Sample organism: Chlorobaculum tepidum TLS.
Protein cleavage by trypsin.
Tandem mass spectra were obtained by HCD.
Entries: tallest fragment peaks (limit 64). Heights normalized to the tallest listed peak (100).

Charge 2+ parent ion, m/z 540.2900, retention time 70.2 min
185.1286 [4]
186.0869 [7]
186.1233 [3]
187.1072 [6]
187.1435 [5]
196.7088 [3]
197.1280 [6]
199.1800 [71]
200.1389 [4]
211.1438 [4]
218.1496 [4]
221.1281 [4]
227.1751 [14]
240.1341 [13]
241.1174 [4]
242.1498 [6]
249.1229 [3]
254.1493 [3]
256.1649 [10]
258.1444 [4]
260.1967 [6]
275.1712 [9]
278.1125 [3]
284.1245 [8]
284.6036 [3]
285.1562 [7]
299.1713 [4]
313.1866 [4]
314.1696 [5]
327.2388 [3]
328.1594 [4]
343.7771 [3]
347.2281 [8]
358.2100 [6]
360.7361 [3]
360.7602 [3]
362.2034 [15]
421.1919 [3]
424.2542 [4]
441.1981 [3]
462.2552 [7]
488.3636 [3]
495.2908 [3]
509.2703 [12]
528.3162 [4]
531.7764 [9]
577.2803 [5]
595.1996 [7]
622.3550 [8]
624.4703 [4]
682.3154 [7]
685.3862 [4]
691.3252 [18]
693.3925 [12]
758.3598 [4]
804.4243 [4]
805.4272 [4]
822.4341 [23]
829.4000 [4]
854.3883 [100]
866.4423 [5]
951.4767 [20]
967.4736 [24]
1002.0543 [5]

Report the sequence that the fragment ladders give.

The precursor's neutral mass is 1078.565 Da, given m/z 540.2900 and charge 2+.

With water plus a proton (19.018) as the starting point, the y ladder from the C-terminus reads:
y2 218.1496: +199.1318 = possibly A + K (order not shown)
y3 275.1712: +57.0216 = G
y4 362.2034: +87.0322 = S
y5 509.2703: +147.0669 = F
y6 622.3550: +113.0847 = L/I
y7 693.3925: +71.0375 = A
y8 822.4341: +129.0416 = E
y9 951.4767: +129.0426 = E
Subtract the last y ion from the whole peptide (MH+): 128.10 = K

What the steps support is KEEALFSG<199.1318>; they leave the rest open. Any L could be I.

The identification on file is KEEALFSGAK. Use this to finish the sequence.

AK accounts for the 199.1318 gap (calc. 199.132).
The peptide's calculated mass is 1078.566 Da.

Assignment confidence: secure, 99%
Explained peaks: 218.1496: y(2); 275.1712: y(3); 362.2034: y(4); 509.2703: y(5); 622.3550: y(6); 693.3925: y(7); 822.4341: y(8); 951.4767: y(9); 258.1444: b(2); 200.1389: y(2)-H2O; 804.4243: y(8)-H2O; 240.1341: b(2)-H2O; 241.1174: b(2)-NH3; 441.1981: b(4)-NH3; 531.7764: prec-NH3²⁺; 314.1696: internal EAL